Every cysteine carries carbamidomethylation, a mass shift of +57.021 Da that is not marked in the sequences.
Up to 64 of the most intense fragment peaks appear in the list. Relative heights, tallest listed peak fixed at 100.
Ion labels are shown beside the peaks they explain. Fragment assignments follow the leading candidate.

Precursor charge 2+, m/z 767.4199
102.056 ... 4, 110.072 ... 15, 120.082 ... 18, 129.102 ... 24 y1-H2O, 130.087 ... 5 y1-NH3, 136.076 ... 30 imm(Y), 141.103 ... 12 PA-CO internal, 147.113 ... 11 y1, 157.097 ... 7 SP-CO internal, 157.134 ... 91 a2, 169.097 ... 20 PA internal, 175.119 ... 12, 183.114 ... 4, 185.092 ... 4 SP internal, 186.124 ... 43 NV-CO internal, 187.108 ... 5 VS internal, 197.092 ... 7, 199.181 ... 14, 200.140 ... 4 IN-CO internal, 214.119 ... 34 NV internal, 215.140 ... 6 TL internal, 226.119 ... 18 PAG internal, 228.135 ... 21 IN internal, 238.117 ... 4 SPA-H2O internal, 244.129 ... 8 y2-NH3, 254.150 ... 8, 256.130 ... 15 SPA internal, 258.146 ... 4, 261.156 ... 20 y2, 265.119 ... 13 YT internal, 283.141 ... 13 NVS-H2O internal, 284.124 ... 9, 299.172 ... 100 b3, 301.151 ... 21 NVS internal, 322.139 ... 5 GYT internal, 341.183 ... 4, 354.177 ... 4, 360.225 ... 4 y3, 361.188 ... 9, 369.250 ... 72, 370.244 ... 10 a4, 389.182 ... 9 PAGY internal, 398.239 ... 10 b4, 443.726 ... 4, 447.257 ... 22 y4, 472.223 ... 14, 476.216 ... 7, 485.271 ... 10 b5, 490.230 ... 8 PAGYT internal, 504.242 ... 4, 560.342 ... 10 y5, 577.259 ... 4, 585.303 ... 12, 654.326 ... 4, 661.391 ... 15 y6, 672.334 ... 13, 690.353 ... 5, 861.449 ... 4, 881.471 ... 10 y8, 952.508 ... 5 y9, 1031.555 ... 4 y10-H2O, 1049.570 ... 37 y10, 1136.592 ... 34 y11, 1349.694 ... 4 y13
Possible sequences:
1. AINVSPAGYTLSVNK [0.99]
Modifications: none
Molecular formula: C68H112N18O22
Error: +3.5 ppm
Matched intensity: 74%
Cleavages seen: 12 of 14
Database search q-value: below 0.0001
Source protein: Ig-like domain-containing protein (HMPREF9195_00071, A0AA87TFY7)
Observed mass: 1532.825 Da
Order not fixed by the main ion series: A1-I2, G8-Y9

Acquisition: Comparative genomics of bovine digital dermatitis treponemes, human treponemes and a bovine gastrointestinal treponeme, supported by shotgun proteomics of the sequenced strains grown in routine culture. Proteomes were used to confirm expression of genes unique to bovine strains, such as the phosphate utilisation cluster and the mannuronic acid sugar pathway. Conditions of this sample: material: cell pellet. Protease used: trypsin. What were the spectra measured on? Q Exactive.